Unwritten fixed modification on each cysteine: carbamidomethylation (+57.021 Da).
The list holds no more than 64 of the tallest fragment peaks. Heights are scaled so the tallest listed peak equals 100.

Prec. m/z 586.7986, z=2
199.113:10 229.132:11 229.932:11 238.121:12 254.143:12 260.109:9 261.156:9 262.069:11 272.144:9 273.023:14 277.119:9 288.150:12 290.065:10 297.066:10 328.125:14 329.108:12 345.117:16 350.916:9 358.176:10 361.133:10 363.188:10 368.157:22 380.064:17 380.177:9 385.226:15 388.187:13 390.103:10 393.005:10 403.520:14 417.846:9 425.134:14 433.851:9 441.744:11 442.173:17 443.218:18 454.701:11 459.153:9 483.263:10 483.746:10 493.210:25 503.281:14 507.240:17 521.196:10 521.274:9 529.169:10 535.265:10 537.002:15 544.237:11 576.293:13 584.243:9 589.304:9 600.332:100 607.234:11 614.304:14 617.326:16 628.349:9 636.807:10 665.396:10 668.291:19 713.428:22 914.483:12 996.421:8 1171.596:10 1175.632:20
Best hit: NGSNSLPLNEK, 0.90
PTMs: none
Chemical formula: C48H81N15O19
Error: -0.6 ppm
Bond coverage: 4 of 10
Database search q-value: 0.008
Precursor neutral mass: 1171.583 Da
Order not shown by the fragments: N1-S3, N4-S5, L8-K11
Assigned peaks: 442.17 is b5-H2O; 503.28 is y4; 521.27 is y10-NH3²⁺; 600.33 is y5; 713.43 is y6; 914.48 is y8

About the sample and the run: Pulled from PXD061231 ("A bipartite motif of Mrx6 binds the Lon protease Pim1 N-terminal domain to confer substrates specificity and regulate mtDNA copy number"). The specimen is from Saccharomyces cerevisiae. Sample details: material: mitochondria. Proteolysis was carried out with trypsin. The instrument used was impact II. Peaks come from MaxQuant's processed lists, in which most multiply charged fragments are given as 1+.